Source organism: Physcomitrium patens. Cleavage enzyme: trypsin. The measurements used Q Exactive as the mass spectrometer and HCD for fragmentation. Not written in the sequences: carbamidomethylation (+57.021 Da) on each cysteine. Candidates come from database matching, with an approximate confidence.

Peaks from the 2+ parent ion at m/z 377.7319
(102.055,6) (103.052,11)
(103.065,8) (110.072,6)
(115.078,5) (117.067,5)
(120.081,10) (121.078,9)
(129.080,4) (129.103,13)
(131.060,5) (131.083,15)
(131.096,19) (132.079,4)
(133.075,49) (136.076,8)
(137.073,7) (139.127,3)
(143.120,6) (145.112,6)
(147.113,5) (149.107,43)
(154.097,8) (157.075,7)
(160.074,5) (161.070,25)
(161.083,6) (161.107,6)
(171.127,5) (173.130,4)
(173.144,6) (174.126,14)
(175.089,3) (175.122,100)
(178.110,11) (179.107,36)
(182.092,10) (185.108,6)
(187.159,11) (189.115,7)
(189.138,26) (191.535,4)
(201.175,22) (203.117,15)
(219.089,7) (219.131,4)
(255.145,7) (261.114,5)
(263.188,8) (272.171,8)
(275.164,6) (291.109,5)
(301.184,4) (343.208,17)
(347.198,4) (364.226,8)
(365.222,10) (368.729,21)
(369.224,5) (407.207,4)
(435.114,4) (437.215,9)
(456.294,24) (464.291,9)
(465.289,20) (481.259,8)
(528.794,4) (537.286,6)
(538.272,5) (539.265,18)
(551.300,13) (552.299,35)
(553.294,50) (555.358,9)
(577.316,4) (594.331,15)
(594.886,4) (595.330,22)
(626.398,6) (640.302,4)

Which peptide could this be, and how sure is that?
QAVLAPR - 99%

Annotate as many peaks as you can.
175.12,y1
272.17,y2
343.21,y3
456.29,y4
555.36,y5
626.40,y6
255.15,y2-NH3
182.09,b2-H2O
368.73,parent-H2O++
369.22,parent-NH3++